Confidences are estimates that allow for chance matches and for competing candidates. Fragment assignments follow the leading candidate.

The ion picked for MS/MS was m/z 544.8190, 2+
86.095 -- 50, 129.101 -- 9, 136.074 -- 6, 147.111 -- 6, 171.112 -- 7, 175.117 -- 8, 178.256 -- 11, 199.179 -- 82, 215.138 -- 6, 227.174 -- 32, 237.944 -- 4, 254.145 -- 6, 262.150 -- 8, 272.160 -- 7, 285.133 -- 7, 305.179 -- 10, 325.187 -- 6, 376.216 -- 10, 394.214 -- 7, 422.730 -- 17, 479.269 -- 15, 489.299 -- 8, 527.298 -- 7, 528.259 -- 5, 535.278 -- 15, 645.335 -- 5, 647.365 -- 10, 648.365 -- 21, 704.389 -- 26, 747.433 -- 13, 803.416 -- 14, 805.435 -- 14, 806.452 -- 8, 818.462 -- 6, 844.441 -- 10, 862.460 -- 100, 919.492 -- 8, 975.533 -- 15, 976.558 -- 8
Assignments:
- imm(L/I), 86.095
- internal LG, 171.112
- a2, 199.179
- internal TI, 215.138
- b2, 227.174
- internal LGT, 272.160
- y3, 305.179
- y4, 376.216
- y9-H2O²⁺, 394.214
- y10-H2O²⁺, 422.730
- y11-H2O²⁺, 479.269
- y5, 489.299
- y7, 647.365
- y8, 704.389
- y9, 805.435
- y10-H2O, 844.441
- y10, 862.460
- y11, 975.533
Assignment: ILGTGGTIASKA (secure)
Modifications: none
Chemical formula: C47H85N13O16
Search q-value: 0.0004
Observed mass: 1087.623 Da
Residues whose order the peaks leave open: G6-T7, S10-A12

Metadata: Experimental condition: organism: Saccharomyces cerevisiae. The proteins underwent trypsin digestion. MS2 fragmentation method: HCD.